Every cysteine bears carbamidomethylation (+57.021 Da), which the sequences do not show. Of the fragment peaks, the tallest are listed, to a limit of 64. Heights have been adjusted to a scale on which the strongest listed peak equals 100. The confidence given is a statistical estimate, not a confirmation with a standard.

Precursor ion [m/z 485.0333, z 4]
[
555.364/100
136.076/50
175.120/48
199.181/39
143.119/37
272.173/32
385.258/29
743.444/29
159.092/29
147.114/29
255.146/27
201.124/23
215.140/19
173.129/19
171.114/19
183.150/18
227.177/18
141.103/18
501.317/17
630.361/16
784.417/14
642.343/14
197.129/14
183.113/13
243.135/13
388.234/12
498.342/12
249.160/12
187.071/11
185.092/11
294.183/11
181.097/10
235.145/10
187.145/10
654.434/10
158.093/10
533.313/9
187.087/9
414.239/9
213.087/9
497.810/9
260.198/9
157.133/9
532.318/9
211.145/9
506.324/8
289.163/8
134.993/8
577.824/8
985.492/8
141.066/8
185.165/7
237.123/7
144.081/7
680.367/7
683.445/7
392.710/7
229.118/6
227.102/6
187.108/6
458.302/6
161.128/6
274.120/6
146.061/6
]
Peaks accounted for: 175.120: y1 +R | 272.173: y2 +P | 385.258: y3 +L | 498.342: y4 +I | 555.364: y5 +G | 654.434: y6 +V | 171.114: b2 +GL | 414.239: b4 +KD | 497.810: b9^2 | 577.824: b10^2 +C | 642.343: b11^2 +E | 158.093: y1-NH3 | 255.146: y2-NH3 | 141.103: b3-H2O^2 | 143.119: a2
Candidate: GLKDIRPITCEVGILPR (near certain, 99%)
Modified residues: only the fixed ones | Molecular formula: C85H149N25O24S | Calculated monoisotopic mass: 1936.0928 Da | Precursor error: +5.8 ppm | Explained intensity: 38% | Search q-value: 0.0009 | Observed mass: 1936.104 Da | Order not shown by the fragments: G1-L2, K3-D4, I5-T9
Looks chimeric with: LLLEIVGGR, charge 2, m/z 485.31; its peaks: 227.177: b2 | 289.163: y3 | 388.234: y4 | 501.317: y5 | 630.361: y6 | 743.444: y7

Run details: Species in the dataset: Candidatus Kuenenia stuttgartensis and Candidatus Brocadia sapporoensis. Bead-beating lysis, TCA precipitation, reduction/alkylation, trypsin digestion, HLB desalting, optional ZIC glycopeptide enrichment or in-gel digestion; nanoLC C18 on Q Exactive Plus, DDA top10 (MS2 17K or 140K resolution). Recorded for this sample: material: enrichment culture biomass. The proteins underwent trypsin digestion. Fragment ions were generated by HCD.